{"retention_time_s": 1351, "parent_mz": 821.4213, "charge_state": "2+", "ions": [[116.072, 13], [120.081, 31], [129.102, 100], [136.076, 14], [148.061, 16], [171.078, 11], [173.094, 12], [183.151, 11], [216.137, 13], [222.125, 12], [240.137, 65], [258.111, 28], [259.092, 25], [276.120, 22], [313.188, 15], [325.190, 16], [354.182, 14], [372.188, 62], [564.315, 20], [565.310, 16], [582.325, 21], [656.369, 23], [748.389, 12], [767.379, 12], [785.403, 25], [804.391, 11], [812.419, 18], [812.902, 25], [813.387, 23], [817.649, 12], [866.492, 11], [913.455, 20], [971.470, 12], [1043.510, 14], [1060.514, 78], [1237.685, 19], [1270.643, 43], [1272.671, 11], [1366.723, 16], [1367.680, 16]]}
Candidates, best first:
#1 EKNPLPSKETIEQE - fairly confident, 90%
Mods: none
Mass error: +1.4 ppm
Intensity explained: 55%
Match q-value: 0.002
Measured neutral mass: 1640.828 Da
Marked peaks: y1 (148.061), y2 (276.120), y9 (1060.514), y11 (1270.643), b3 (372.188), b5 (582.325), b11 (1237.685), b12 (1366.723), y2-H2O (258.111), y2-NH3 (259.092), y12-NH3 (1367.680), b2-H2O (240.137), b3-H2O (354.182), b5-H2O (564.315), parent-H2O++ (812.419), parent-NH3++ (812.902), internal PSK (313.188), internal NPL (325.190)

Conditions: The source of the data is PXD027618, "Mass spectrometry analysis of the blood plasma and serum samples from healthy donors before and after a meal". The sample under study is from Homo sapiens. Healthy donors gave serum before a meal and 3, 5, 7 and 9 h after a meal to follow how microbiota-derived (non-human) peptides in the bloodstream change over time after food intake. Serum peptidomes were searched against a combined human and human-microbiota protein database. Conditions of this sample: material: blood serum; clinical group: healthy; extract: endogenous peptides (below 10 kDa ultrafiltrate, C18 desalted). The peptides were not produced by a protease digestion step. What were the spectra measured on? Q Exactive HF.